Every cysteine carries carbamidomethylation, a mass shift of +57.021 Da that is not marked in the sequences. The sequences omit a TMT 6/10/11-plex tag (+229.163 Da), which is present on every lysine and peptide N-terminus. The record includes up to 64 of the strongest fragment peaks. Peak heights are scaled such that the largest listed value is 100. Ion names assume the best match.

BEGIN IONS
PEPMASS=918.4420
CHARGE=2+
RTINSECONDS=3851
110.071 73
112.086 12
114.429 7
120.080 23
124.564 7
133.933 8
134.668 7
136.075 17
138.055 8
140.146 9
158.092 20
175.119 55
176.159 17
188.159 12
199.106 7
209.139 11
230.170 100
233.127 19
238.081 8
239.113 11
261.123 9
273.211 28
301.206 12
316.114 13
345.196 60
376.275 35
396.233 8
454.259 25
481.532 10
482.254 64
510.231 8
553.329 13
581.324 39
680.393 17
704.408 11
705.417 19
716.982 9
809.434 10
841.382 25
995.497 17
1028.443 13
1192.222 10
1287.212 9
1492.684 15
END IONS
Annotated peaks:
110.07: imm H
112.09: imm R-NH3
136.08: imm Y
158.09: y(1)-NH3
175.12: y(1)
230.17: cleaved tag
233.13: int(PY-CO)
261.12: int(PY)
316.11: int(EGE)
345.20: b(1)
454.26: a(2)
482.25: b(2)
510.23: y(4)
553.33: a(3)
581.32: b(3)
680.39: b(4)
809.43: b(5)
841.38: y(7)
995.50: b(7)
Peptide: DHVVEGEPYAGYDR
Chance of being right: 99%
Other possibilities: n/a
Chemical formula: C78[13C]4H119N20[15N]O27
Monoisotopic mass: 1834.8689 Da
Error: +0.3 ppm
Explained intensity: 65%
Backbone bonds with an ion: 8 of 13
Protein match: Glycosaminoglycan xylosylkinase (FAM20B, O75063)
Neutral mass: 1834.869 Da

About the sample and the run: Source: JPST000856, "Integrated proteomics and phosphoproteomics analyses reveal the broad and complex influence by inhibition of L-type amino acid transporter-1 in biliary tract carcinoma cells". The specimen is from Homo sapiens. Sample conditions: strain: KKU-100; material: biliary tract cancer cells; extract: whole proteome. Peptides were generated by digestion with trypsin. The instrument used was Q Exactive.